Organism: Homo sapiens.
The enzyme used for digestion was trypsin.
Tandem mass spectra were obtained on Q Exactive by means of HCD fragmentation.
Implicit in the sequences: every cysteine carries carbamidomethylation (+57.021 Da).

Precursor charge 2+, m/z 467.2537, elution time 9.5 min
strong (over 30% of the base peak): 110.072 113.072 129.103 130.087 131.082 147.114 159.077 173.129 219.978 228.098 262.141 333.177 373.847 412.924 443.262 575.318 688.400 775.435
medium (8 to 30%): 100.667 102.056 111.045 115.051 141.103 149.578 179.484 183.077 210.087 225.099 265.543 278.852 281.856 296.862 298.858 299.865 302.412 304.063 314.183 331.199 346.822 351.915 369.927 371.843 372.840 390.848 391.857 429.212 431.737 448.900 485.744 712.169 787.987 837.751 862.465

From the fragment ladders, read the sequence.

The precursor ion at m/z 467.2537 carries charge 2+, so its neutral mass is 932.493 Da.

y-ion ladder, read starting at the C-terminus, from H2O plus a proton (19.018):
y1 147.114: +128.096 = K
y2 262.141: +115.027 = D
y3 333.177: +71.036 = A
y? 575.318: +242.141 = a gap that may be E + L/I, or K + N (this step gives no order)
y? 688.400: +113.082 = L/I
y? 775.435: +87.035 = S
y? 862.465: +87.030 = S
Delta (MH+ - last y): 71.04 = A

So far the sequence reads ASSL<242.141>ADK, with masses in place of the unread parts. Any L could be I.

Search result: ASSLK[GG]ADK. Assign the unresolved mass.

K[GG] weighs 242.138, for the gap of 242.141.
Whole peptide: calculated 932.493 Da, measured 932.493.

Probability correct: 0.99
Matched peaks: 129.103 y1-18; 130.087 y1-17; 131.082 a2; 147.114 y1; 159.077 b2; 228.098 b3-18; 262.141 y2; 333.177 y3; 429.212 internal K[GG]AD; 431.737 y7(2+); 443.262 internal SLK[GG]; 575.318 y4; 688.400 y5; 775.435 y6; 862.465 y7